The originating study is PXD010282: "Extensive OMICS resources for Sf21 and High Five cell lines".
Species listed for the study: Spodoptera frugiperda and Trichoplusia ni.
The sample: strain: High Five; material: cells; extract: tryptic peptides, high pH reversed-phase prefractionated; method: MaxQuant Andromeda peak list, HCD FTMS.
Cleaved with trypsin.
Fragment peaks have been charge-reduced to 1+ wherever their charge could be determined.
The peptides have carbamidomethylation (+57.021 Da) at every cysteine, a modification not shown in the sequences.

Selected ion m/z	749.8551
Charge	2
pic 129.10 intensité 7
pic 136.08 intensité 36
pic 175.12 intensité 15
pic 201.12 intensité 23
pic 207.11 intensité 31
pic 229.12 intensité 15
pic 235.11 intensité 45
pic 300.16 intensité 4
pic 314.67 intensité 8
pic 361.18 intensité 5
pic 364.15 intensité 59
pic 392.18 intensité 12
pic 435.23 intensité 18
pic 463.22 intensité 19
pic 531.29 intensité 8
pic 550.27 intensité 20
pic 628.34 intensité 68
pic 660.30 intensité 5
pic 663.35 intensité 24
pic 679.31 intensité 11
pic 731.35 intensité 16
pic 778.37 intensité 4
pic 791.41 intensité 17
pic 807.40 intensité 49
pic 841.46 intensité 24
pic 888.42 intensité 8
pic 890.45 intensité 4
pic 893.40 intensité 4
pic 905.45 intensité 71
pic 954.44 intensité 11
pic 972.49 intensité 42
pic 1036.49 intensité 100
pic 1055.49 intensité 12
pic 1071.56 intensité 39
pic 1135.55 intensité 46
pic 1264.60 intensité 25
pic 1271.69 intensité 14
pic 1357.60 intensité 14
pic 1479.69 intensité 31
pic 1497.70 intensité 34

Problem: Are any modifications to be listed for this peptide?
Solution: Yes. On the peptide: oxidation on M10.

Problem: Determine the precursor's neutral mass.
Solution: Neutral mass: 1497.696 Da; formula: (m/z − 1.00728) × 2.

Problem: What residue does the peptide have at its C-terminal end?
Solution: Arginine [R].

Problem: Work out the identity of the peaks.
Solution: 175.12 is y1; 550.27 is y4; 663.35 is y5; 791.41 is y6; 905.45 is y7; 1036.49 is y8; 1135.55 is y9; 1264.60 is y10; 235.11 is b2; 364.15 is b3; 463.22 is b4; 841.46 is y7-CH4SO; 888.42 is y7-NH3; 972.49 is y8-CH4SO; 1071.56 is y9-CH4SO; 207.11 is a2; 201.12 is EV-CO internal; 229.12 is EV internal; 300.16 is AEV internal; 136.08 is Imm-Y

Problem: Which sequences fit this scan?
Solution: YAEVMNQLDM(ox)LR (confidence 99%)

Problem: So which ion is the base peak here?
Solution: Peak at m/z 1036.49, assigned y8: the last 8 residues (MNQLDMLR), charge 1+.